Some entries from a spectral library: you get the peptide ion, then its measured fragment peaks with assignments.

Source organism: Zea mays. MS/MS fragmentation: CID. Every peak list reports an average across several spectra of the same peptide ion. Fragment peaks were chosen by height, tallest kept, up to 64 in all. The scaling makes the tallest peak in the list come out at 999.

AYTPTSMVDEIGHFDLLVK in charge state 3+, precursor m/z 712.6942
<peak mz="207.109" i="238"/> [a2]
<peak mz="235.103" i="88"/> [b2]
<peak mz="336.148" i="150"/> [b3]
<peak mz="387.182" i="61"/> [internal-TPTS]
<peak mz="417.175" i="150"/> [internal-PTSM]
<peak mz="472.339" i="142"/> [y4]
<peak mz="516.241" i="119"/> [b5-18]
<peak mz="585.824" i="53"/> [y10^2+]
<peak mz="586.819" i="59"/>
<peak mz="587.366" i="147"/> [y5]
<peak mz="600.968" i="758"/> [y16^3+]
<peak mz="628.648" i="191"/>
<peak mz="628.983" i="415"/>
<peak mz="631.266" i="154"/> [internal-PTSMVD]
<peak mz="634.653" i="444"/> [y17^3+]
<peak mz="650.667" i="127"/>
<peak mz="665.788" i="78"/>
<peak mz="682.995" i="95"/>
<peak mz="692.864" i="101"/> [y12^2+]
<peak mz="706.681" i="253"/> [parent-18^3+]
<peak mz="715.805" i="82"/>
<peak mz="722.323" i="170"/>
<peak mz="734.435" i="197"/> [y6]
<peak mz="758.385" i="137"/> [y13^2+]
<peak mz="760.308" i="102"/>
<peak mz="778.362" i="90"/>
<peak mz="782.406" i="81"/>
<peak mz="801.898" i="282"/> [y14^2+]
<peak mz="823.853" i="46"/> [b15-18^2+]
<peak mz="828.408" i="106"/>
<peak mz="828.882" i="90"/>
<peak mz="841.493" i="98"/>
<peak mz="852.426" i="279"/> [y15^2+]
<peak mz="852.924" i="334"/> [y15^2+ 13C]
<peak mz="858.421" i="53"/>
<peak mz="870.433" i="68"/>
<peak mz="872.494" i="87"/>
<peak mz="874.391" i="58"/>
<peak mz="880.389" i="99"/> [b16-18^2+]
<peak mz="900.950" i="999"/> [y16^2+]
<peak mz="911.464" i="209"/> [y8-17]
<peak mz="928.517" i="340"/> [y8]
<peak mz="951.479" i="304"/> [y17^2+]
<peak mz="953.472" i="107"/>
<peak mz="974.430" i="35"/>
<peak mz="976.002" i="73"/>
<peak mz="1041.598" i="114"/> [y9]
<peak mz="1042.511" i="98"/>
<peak mz="1042.609" i="132"/> [y9 13C]
<peak mz="1285.672" i="79"/> [y11]
ID confidence: very high, 99%

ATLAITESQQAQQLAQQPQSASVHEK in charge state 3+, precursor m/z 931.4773
<peak mz="329.209" i="91"/> [a4]
<peak mz="357.209" i="464"/> [b4]
<peak mz="370.210" i="65"/> [internal-QQL]
<peak mz="413.205" i="120"/> [y3]
<peak mz="443.301" i="83"/>
<peak mz="452.278" i="139"/> [b5-18]
<peak mz="470.287" i="255"/> [b5]
<peak mz="491.741" i="129"/> [y9^2+]
<peak mz="546.761" i="83"/> [y10-18^2+]
<peak mz="571.334" i="171"/> [b6]
<peak mz="599.308" i="93"/> [y5]
<peak mz="619.798" i="89"/> [y11^2+]
<peak mz="620.310" i="145"/>
<peak mz="655.318" i="178"/> [y12^2+]
<peak mz="682.370" i="204"/> [b7-18]
<peak mz="700.380" i="92"/> [b7]
<peak mz="757.359" i="152"/>
<peak mz="775.898" i="160"/> [y14^2+]
<peak mz="836.403" i="87"/> [y23^3+]
<peak mz="874.114" i="200"/> [y24^3+]
<peak mz="874.776" i="147"/>
<peak mz="875.437" i="131"/> [y16^2+]
<peak mz="885.432" i="41"/> [y8]
<peak mz="897.459" i="101"/> [b9-18]
<peak mz="905.951" i="113"/>
<peak mz="925.461" i="49"/> [parent-18^3+]
<peak mz="925.790" i="96"/> [parent-17^3+]
<peak mz="926.462" i="194"/>
<peak mz="933.419" i="95"/>
<peak mz="933.498" i="621"/>
<peak mz="939.466" i="106"/> [y17^2+]
<peak mz="940.466" i="144"/>
<peak mz="982.484" i="266"/> [y9]
<peak mz="983.475" i="136"/> [y9 13C]
<peak mz="1003.496" i="106"/> [y18^2+]
<peak mz="1003.986" i="187"/> [y18^2+ 13C]
<peak mz="1043.523" i="104"/> [b10]
<peak mz="1047.008" i="212"/> [y19^2+]
<peak mz="1047.515" i="307"/> [y19^2+ 13C]
<peak mz="1086.512" i="46"/>
<peak mz="1111.523" i="238"/> [y20^2+]
<peak mz="1112.545" i="214"/>
<peak mz="1153.042" i="88"/> [y21-18^2+]
<peak mz="1162.054" i="530"/> [y21^2+]
<peak mz="1162.555" i="999"/> [y21^2+ 13C]
<peak mz="1218.588" i="536"/> [y22^2+]
<peak mz="1239.588" i="67"/>
<peak mz="1254.114" i="270"/> [y23^2+]
<peak mz="1310.648" i="95"/> [y24^2+]
ID confidence: very high, 99%

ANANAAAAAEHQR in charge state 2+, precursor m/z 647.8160
<peak mz="257.119" i="163"/> [b3]
<peak mz="303.174" i="88"/> [y2]
<peak mz="309.110" i="44"/>
<peak mz="326.136" i="44"/>
<peak mz="354.134" i="74"/> [b4-17]
<peak mz="371.161" i="91"/> [b4]
<peak mz="380.149" i="46"/>
<peak mz="397.177" i="88"/>
<peak mz="423.203" i="31"/> [y3-17]
<peak mz="425.173" i="140"/> [b5-17]
<peak mz="440.228" i="198"/> [y3]
<peak mz="442.198" i="172"/> [b5]
<peak mz="443.196" i="57"/> [b5 13C]
<peak mz="451.186" i="80"/>
<peak mz="462.729" i="45"/> [y9^2+]
<peak mz="468.211" i="71"/>
<peak mz="485.238" i="22"/> [a6]
<peak mz="496.207" i="117"/> [b6-17]
<peak mz="513.231" i="117"/> [b6]
<peak mz="519.751" i="80"/> [y10^2+]
<peak mz="550.219" i="88"/>
<peak mz="555.770" i="110"/>
<peak mz="567.243" i="64"/> [b7-17]
<peak mz="569.269" i="171"/> [y4]
<peak mz="584.268" i="70"/> [b7]
<peak mz="603.771" i="45"/> [y12-17^2+]
<peak mz="612.287" i="114"/> [y12^2+]
<peak mz="617.774" i="207"/>
<peak mz="630.781" i="88"/>
<peak mz="639.291" i="173"/> [parent-17^2+]
<peak mz="640.303" i="480"/> [y5]
<peak mz="655.308" i="83"/> [b8]
<peak mz="694.320" i="48"/> [y6-17]
<peak mz="711.341" i="737"/> [y6]
<peak mz="765.356" i="73"/> [y7-17]
<peak mz="782.378" i="974"/> [y7]
<peak mz="792.359" i="76"/>
<peak mz="836.386" i="75"/> [y8-17]
<peak mz="853.415" i="999"/> [y8]
<peak mz="863.401" i="100"/>
<peak mz="924.450" i="415"/> [y9]
<peak mz="992.441" i="50"/> [b11]
<peak mz="1004.448" i="44"/>
<peak mz="1021.467" i="59"/> [y10-17]
<peak mz="1038.492" i="251"/> [y10]
<peak mz="1092.506" i="48"/> [y11-17]
<peak mz="1109.527" i="110"/> [y11]
ID confidence: very high, 99%

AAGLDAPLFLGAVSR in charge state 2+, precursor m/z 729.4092
<peak mz="230.110" i="244"/>
<peak mz="259.103" i="89"/>
<peak mz="269.118" i="48"/>
<peak mz="285.186" i="90"/> [a4]
<peak mz="286.134" i="65"/> [internal-GLD]
<peak mz="313.178" i="36"/> [b4]
<peak mz="326.169" i="50"/>
<peak mz="361.212" i="66"/> [y3]
<peak mz="382.200" i="106"/>
<peak mz="383.186" i="62"/>
<peak mz="386.160" i="48"/>
<peak mz="400.213" i="42"/> [a5]
<peak mz="410.197" i="70"/> [b5-18]
<peak mz="414.193" i="360"/>
<peak mz="428.207" i="202"/> [b5]
<peak mz="454.221" i="113"/>
<peak mz="465.149" i="77"/>
<peak mz="479.168" i="49"/>
<peak mz="480.282" i="85"/> [y9^2+]
<peak mz="489.271" i="303"/> [y5]
<peak mz="499.240" i="162"/> [b6]
<peak mz="508.306" i="46"/>
<peak mz="516.792" i="40"/>
<peak mz="527.269" i="86"/>
<peak mz="544.182" i="40"/>
<peak mz="567.310" i="39"/>
<peak mz="570.228" i="72"/>
<peak mz="576.187" i="42"/>
<peak mz="579.243" i="44"/>
<peak mz="589.808" i="180"/>
<peak mz="594.193" i="217"/>
<peak mz="602.351" i="205"/> [y6]
<peak mz="605.290" i="47"/>
<peak mz="617.815" i="43"/>
<peak mz="629.262" i="52"/>
<peak mz="657.264" i="46"/>
<peak mz="658.358" i="78"/> [y13^2+]
<peak mz="658.870" i="45"/> [y13^2+ 13C]
<peak mz="684.881" i="38"/> [y14-18^2+]
<peak mz="705.220" i="35"/>
<peak mz="709.395" i="53"/>
<peak mz="720.397" i="95"/> [parent-18^2+]
<peak mz="723.239" i="106"/>
<peak mz="737.407" i="186"/>
<peak mz="743.364" i="44"/>
<peak mz="749.416" i="186"/> [y7]
<peak mz="770.321" i="38"/>
<peak mz="770.336" i="55"/>
<peak mz="770.360" i="37"/>
<peak mz="802.270" i="75"/>
<peak mz="820.287" i="46"/>
<peak mz="838.424" i="39"/> [b9-18]
<peak mz="839.420" i="48"/>
<peak mz="856.431" i="37"/> [b9]
<peak mz="862.497" i="145"/> [y8]
<peak mz="863.515" i="43"/> [y8 13C]
<peak mz="942.540" i="80"/> [y9-17]
<peak mz="959.555" i="999"/> [y9]
<peak mz="1023.547" i="39"/>
<peak mz="1030.598" i="117"/> [y10]
<peak mz="1031.589" i="144"/> [y10 13C]
<peak mz="1081.560" i="37"/>
<peak mz="1145.614" i="362"/> [y11]
<peak mz="1179.626" i="59"/>
ID confidence: very high, 99%

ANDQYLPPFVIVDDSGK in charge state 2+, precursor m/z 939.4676
<peak mz="301.109" i="66"/> [b3]
<peak mz="407.148" i="66"/> [internal-DQY]
<peak mz="412.138" i="62"/> [b4-17]
<peak mz="429.165" i="162"/> [b4]
<peak mz="520.234" i="86"/> [internal-DQYL]
<peak mz="521.205" i="119"/>
<peak mz="542.247" i="55"/>
<peak mz="547.206" i="77"/>
<peak mz="558.175" i="77"/>
<peak mz="564.232" i="136"/> [a5]
<peak mz="575.202" i="140"/> [b5-17]
<peak mz="587.302" i="98"/> [y11^2+]
<peak mz="591.269" i="68"/>
<peak mz="592.227" i="494"/> [b5]
<peak mz="594.278" i="57"/>
<peak mz="620.281" i="111"/> [y6]
<peak mz="634.272" i="66"/>
<peak mz="643.260" i="55"/>
<peak mz="653.391" i="45"/> [internal-PPFVIV]
<peak mz="660.290" i="130"/>
<peak mz="670.272" i="58"/>
<peak mz="671.259" i="107"/>
<peak mz="677.315" i="235"/> [a6]
<peak mz="687.299" i="99"/> [b6-18]
<peak mz="688.283" i="451"/> [b6-17]
<peak mz="705.310" i="939"/> [b6]
<peak mz="733.364" i="104"/> [y7]
<peak mz="802.362" i="77"/> [b7]
<peak mz="832.430" i="61"/> [y8]
<peak mz="931.444" i="47"/>
<peak mz="1076.547" i="105"/> [y10]
<peak mz="1173.600" i="999"/> [y11]
<peak mz="1286.686" i="120"/> [y12]
<peak mz="1288.688" i="42"/>
ID confidence: very high, 99%